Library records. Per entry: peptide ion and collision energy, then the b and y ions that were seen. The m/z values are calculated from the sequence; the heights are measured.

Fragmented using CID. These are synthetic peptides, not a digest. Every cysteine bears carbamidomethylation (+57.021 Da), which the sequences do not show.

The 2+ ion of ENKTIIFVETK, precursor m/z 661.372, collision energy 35
248.160: 120 = y2+
372.188: 110 = b3+
377.203: 280 = y3+
473.235: 60 = b4+
476.271: 270 = y4+
539.829: 10 = y9++
586.320: 50 = b5+
596.850: 80 = y10++
623.340: 999 = y5+
699.404: 60 = b6+
736.424: 410 = y6+
846.472: 30 = b7+
849.508: 190 = y7+
945.540: 70 = b8+
950.556: 529 = y8+
1074.583: 60 = b9+
1175.631: 20 = b10+

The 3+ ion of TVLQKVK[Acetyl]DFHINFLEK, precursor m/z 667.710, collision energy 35
201.123: 30 = b2+
276.155: 20 = y2+
285.684: 20 = b5++
314.207: 30 = b3+
389.239: 20 = y3+
420.271: 10 = b7++
442.266: 30 = b4+
450.751: 100 = y7++
524.285: 460 = y8++
536.308: 40 = y4+
551.319: 20 = b9++
570.361: 30 = b5+
581.798: 70 = y9++
619.848: 60 = b10++
650.351: 250 = y5+
676.390: 10 = b11++
716.385: 200 = y11++
733.412: 20 = b12++
763.435: 210 = y6+
780.433: 290 = y12++
806.946: 50 = b13++
839.535: 30 = b7+
844.462: 180 = y13++
863.488: 70 = b14++
901.004: 999 = y14++
928.009: 140 = b15++
950.538: 20 = y15++
954.562: 250 = b8+
1047.562: 30 = y8+
1101.630: 20 = b9+
1162.589: 20 = y9+
1332.695: 10 = y10+
1431.763: 10 = y11+

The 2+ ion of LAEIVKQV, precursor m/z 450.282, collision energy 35
185.128: 999 = b2+
246.145: 110 = y2+
293.700: 120 = y5++
314.171: 430 = b3+
327.713: 300 = b6++
374.240: 250 = y3+
391.742: 639 = b7++
393.740: 140 = y7++
427.255: 939 = b4+
473.308: 639 = y4+
526.324: 230 = b5+
586.392: 430 = y5+
654.419: 130 = b6+
715.435: 899 = y6+
782.477: 320 = b7+
786.472: 130 = y7+

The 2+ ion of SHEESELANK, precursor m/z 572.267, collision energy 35
225.098: 879 = b2+
261.156: 110 = y2+
332.193: 100 = y3+
354.141: 310 = b3+
445.277: 150 = y4+
460.222: 40 = y8++
483.183: 200 = b4+
499.215: 90 = b9++
528.751: 360 = y9++
661.352: 160 = y6+
699.258: 200 = b6+
790.394: 290 = y7+
812.342: 160 = b7+
883.379: 190 = b8+
919.437: 999 = y8+

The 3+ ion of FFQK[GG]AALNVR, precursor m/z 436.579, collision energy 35
175.119: 30 = y1+
251.161: 120 = y4++
274.187: 90 = y2+
286.679: 110 = y5++
295.144: 150 = b2+
322.198: 40 = y6++
333.174: 60 = b4++
368.692: 210 = b5++
388.230: 719 = y3+
404.211: 579 = b6++
423.203: 110 = b3+
443.267: 90 = y7++
460.753: 310 = b7++
501.314: 999 = y4+
507.296: 270 = y8++
517.775: 70 = b8++
567.309: 20 = b9++
572.352: 569 = y5+
580.830: 90 = y9++
643.389: 90 = y6+
665.341: 40 = b4+
736.378: 80 = b5+
807.415: 110 = b6+

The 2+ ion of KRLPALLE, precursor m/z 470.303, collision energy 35
148.060: 60 = y1+
261.145: 200 = y2+
283.692: 20 = b5++
285.203: 20 = b2+
340.234: 210 = b6++
374.229: 30 = y3+
396.776: 999 = b7++
398.287: 50 = b3+
406.255: 60 = y7++
542.318: 30 = y5+
566.377: 110 = b5+
655.403: 20 = y6+
679.461: 490 = b6+
792.545: 150 = b7+
811.504: 30 = y7+

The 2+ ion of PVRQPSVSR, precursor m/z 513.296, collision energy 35
175.119: 384 = y1+
197.128: 102 = b2+
262.151: 77 = y2+
273.156: 51 = y5++
333.190: 77 = b6++
337.185: 77 = y6++
353.230: 563 = b3+
361.219: 77 = y3+
382.724: 77 = b7++
415.236: 359 = y7++
426.240: 179 = b8++
448.251: 102 = y4+
464.770: 359 = y8++
481.288: 589 = b4+
545.304: 999 = y5+
578.341: 77 = b5+
665.373: 154 = b6+
673.363: 897 = y6+
764.441: 435 = b7+
829.464: 26 = y7+
851.473: 461 = b8+

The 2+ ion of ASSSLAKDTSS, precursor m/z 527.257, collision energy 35
159.076: 70 = b2+
193.082: 50 = y2+
246.108: 50 = b3+
269.129: 10 = y5++
294.130: 40 = y3+
333.140: 80 = b4+
361.190: 40 = y7++
380.695: 20 = b8++
404.706: 80 = y8++
409.157: 80 = y4+
431.219: 100 = b9++
446.225: 380 = b5+
448.222: 260 = y9++
474.735: 609 = b10++
491.738: 160 = y10++
517.262: 809 = b6+
537.251: 310 = y5+
608.289: 999 = y6+
645.357: 80 = b7+
721.373: 210 = y7+
760.384: 60 = b8+
808.405: 110 = y8+
861.431: 320 = b9+
895.437: 230 = y9+
948.463: 200 = b10+